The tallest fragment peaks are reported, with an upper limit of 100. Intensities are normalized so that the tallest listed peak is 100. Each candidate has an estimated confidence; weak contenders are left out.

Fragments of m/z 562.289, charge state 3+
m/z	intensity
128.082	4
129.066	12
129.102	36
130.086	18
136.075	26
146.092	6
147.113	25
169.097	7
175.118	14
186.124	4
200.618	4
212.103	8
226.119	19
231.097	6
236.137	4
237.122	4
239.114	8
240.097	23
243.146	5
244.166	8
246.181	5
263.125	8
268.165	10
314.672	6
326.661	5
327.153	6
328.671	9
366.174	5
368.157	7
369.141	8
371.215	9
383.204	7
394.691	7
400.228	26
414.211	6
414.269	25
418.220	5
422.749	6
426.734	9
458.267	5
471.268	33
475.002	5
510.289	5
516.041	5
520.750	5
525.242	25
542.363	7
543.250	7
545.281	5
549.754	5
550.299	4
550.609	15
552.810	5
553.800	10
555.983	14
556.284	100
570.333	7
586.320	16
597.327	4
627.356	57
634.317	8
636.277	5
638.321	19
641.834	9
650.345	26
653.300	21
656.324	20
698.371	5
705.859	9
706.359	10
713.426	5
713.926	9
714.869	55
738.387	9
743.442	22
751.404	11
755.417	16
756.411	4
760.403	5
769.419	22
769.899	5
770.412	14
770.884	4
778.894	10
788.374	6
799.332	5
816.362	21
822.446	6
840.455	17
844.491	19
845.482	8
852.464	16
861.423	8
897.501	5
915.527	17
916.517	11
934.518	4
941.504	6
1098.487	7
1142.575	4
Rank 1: QQEQRYPQGVAPQR
Confidence: 0.99
Elemental formula: C71H113N25O23
Calculated mass: 1683.8441 Da
Bonds covered: 11 of 13
Source protein: Insulin-like growth factor 2 mRNA-binding protein 2 (Igf2bp2, Q5SF07)
Protein positions: 577-590
Residues the ladder does not order: R5-Y6, P12-Q13
Fragment assignments: 136.075: Imm-Y, 169.097: internal AP, 175.118: y1, 200.618: y3++, 226.119: internal PQ, 236.137: y4++, 239.114: b2-H2O, 240.097: b2-NH3, 268.165: internal VAP, 326.661: b5-H2O++, 327.153: b5-NH3++, 368.157: b3-H2O, 369.141: b3-NH3, 383.204: y3-NH3, 400.228: y3, 414.211: internal EQR, 418.220: y8-NH3++, 426.734: y8++, 471.268: y4, 520.750: b8-H2O++, 545.281: internal QRYP, 549.754: b9-NH3++, 550.299: internal PQGVAP, 556.284: precursor-H2O+++, 570.333: y5, 586.320: y10++, 627.356: y6, 634.317: b11-H2O++, 641.834: y11-NH3++, 650.345: y11++, 653.300: b5-NH3, 705.859: y12-H2O++, 706.359: y12-NH3++, 714.869: y12++, 738.387: y7-NH3, 755.417: y7, 769.899: y13-H2O++, 778.894: y13++, 816.362: b6-NH3, 852.464: y8, 1098.487: b9-NH3

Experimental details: Source species: Mus musculus. Experimental condition: strain: NRAS-mutated mouse melanoma cells; material: cultured melanoma cells; medium: HAM F-12 with 10% fetal bovine serum; extract: anti-ARAF immunoprecipitation, on-bead tryptic digest. Proteolysis: trypsin. The spectra come from Q Exactive HF-X, and fragmentation was by HCD.